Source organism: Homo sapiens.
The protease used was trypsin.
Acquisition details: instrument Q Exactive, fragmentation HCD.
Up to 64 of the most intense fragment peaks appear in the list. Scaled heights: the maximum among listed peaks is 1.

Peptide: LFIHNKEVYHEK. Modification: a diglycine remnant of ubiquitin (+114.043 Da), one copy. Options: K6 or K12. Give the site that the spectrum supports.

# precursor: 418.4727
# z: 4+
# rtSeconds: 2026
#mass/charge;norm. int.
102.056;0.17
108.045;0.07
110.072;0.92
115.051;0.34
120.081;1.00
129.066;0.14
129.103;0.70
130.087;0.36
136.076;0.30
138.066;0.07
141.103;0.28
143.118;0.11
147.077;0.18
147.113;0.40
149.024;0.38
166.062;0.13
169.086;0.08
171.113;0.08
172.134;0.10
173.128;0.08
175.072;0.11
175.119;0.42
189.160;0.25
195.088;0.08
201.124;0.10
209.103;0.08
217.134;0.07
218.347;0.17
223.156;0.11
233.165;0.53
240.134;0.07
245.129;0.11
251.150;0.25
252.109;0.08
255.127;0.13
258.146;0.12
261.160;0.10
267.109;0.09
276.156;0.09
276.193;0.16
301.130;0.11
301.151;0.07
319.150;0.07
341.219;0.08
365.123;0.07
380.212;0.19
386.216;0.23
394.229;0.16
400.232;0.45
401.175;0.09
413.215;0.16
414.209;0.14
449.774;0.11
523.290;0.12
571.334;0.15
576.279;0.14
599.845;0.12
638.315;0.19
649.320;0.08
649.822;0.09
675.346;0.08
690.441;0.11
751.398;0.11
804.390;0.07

The site of modification is K6; the peptide is LFIHNK[+114.0429]EVYHEK. Placement on K6 fits y1 at 147.113, y3 at 413.215 and y4 at 576.279; placement on K12 does not.

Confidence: 99%
Interpreted peaks: 102.056 -> E immonium | 110.072 -> H immonium | 120.081 -> F immonium | 129.103 -> y1-H2O | 130.087 -> y1-NH3 | 136.076 -> Y immonium | 147.113 -> y1 | 233.165 -> a2 | 258.146 -> y2-H2O | 261.160 -> b2 | 276.156 -> y2 | 413.215 -> y3 | 576.279 -> y4 | 649.320 -> y9(2+) | 649.822 -> y9(2+) 13C | 675.346 -> y5 | 804.390 -> y6